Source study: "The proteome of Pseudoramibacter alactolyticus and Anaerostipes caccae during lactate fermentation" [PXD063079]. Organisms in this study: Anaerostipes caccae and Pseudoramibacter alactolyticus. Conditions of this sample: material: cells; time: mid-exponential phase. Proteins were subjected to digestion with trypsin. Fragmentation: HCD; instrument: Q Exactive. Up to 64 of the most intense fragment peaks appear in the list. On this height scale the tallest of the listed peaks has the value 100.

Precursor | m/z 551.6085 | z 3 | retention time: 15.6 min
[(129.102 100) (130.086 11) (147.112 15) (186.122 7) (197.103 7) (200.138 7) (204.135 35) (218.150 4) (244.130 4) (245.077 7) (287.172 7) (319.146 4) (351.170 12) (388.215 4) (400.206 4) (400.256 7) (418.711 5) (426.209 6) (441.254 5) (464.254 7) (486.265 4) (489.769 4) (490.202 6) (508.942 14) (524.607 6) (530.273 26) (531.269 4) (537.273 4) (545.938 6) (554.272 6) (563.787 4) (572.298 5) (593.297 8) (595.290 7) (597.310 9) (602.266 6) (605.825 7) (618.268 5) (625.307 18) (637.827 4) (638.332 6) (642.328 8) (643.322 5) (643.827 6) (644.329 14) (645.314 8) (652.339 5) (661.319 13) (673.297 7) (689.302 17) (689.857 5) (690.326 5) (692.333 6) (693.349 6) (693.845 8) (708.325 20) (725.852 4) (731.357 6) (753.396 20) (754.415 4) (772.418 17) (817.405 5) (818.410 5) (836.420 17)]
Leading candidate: GRM(ox)EQAKKDEIM(ox)GK (0.99)
Calculated monoisotopic mass: 1651.8022 Da; Mass error: +0.9 ppm; Bonds covered: 9 of 13; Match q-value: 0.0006
Fragment ions:
y1 147.112
y2 204.135
y3 351.170
y4 464.254
y5 593.297
y6 708.325
y7 836.420
y7 2+ 418.711
b5 618.268
b6 689.302
b7 817.405
b10 2+ 595.290
y1-H2O 129.102
y1-NH3 130.086
y2-H2O 186.122
y3-CH4SO 287.172
y4-CH4SO 400.256
y6-CH4SO 644.329
y7-CH4SO 772.418
y7-H2O 818.410
y11-H2O 2+ 637.827
b2-NH3 197.103
b4-CH4SO 426.209
b5-CH4SO 554.272
b6-CH4SO 625.307
b7-CH4SO 753.396
b11-NH3 2+ 643.322
prec-CH4SO 3+ 530.273
prec-NH3 3+ 545.938
y11-H2O 2+ M+1 638.332
b11-NH3 2+ M+1 643.827